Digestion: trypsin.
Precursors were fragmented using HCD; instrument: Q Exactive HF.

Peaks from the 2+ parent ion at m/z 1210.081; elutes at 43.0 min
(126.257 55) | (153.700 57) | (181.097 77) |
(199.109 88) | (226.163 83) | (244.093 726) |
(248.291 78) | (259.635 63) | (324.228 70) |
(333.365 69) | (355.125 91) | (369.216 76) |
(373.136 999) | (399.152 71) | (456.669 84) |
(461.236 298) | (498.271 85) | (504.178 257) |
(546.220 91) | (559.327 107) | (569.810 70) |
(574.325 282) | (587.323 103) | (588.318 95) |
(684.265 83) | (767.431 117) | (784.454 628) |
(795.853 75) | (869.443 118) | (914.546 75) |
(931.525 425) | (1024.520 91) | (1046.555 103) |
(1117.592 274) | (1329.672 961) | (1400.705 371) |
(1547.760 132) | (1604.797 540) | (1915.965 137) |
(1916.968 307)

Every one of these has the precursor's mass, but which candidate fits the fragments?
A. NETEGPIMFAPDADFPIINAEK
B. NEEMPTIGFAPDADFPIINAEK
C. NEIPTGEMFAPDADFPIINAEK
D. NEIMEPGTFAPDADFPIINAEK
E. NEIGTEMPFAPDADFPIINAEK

Option B, NEEMPTIGFAPDADFPIINAEK.

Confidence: 0.99
Peak identities: 461.236: y4, 574.325: y5, 784.454: y7, 931.525: y8, 1046.555: y9, 1117.592: y10, 1329.672: y12, 1400.705: y13, 1547.760: y14, 1604.797: y15, 1915.965: y18, 244.093: b2, 373.136: b3, 504.178: b4, 767.431: y7-NH3, 355.125: b3-H2O, 684.265: b6-H2O, 181.097: internal PT-H2O, 199.109: internal PT, 324.228: internal PII, 369.216: internal PTIG, 399.152: internal PDAD, 546.220: internal PDADF, 587.323: internal PTIGFA, 1916.968: y18 M+1